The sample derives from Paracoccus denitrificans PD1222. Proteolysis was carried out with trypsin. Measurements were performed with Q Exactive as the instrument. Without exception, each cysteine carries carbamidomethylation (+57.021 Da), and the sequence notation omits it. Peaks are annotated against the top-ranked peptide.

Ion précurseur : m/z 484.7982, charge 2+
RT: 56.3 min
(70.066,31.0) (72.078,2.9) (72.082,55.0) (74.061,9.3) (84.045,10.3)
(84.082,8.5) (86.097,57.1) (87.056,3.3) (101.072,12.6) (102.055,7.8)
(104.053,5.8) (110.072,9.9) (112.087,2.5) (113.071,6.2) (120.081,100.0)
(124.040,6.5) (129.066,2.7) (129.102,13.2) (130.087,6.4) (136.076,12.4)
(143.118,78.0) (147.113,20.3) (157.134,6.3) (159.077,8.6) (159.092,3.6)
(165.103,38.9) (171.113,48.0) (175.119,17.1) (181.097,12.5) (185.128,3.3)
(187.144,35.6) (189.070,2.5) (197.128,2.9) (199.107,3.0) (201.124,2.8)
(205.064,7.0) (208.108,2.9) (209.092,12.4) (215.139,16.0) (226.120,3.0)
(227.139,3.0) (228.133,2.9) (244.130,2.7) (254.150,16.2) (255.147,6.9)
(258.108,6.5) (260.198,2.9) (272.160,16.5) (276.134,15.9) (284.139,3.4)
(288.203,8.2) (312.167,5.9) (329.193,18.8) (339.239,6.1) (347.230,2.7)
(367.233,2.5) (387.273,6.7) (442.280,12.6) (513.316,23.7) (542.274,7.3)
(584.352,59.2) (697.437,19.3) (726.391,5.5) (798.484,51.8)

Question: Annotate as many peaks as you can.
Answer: {"Imm-P": 70.066, "Imm-V": 72.082, "Imm-T": 74.061, "Imm-L/I": 86.097, "Imm-R-17": 112.087, "a2": 143.118, "internal-LA-28": 157.134, "b2": 171.113, "y1": 175.119, "internal-LA": 185.128, "internal-TL-28": 187.144, "internal-TL-18": 197.128, "internal-VT": 201.124, "internal-TL": 215.139, "b3-18": 254.150, "y2-17": 255.147, "b3": 272.160, "y3-17": 312.167, "y3": 329.193, "b4-18": 367.233, "y4": 442.280, "y5": 513.316, "y6": 584.352, "y8": 798.484}

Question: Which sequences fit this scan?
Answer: AVTLAALGPR
Reliability: 0.99

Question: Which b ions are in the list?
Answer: b2 and b3.

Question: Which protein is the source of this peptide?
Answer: Precorrin-6y C5,15-methyltransferase (Decarboxylating), CbiE subunit (Pden_2538, A1B531), residues 237 to 246.

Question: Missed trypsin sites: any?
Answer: No missed cleavages.

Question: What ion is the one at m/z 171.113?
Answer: At m/z 171.113: b2, corresponding to the first 2 residues (AV), charge 1+.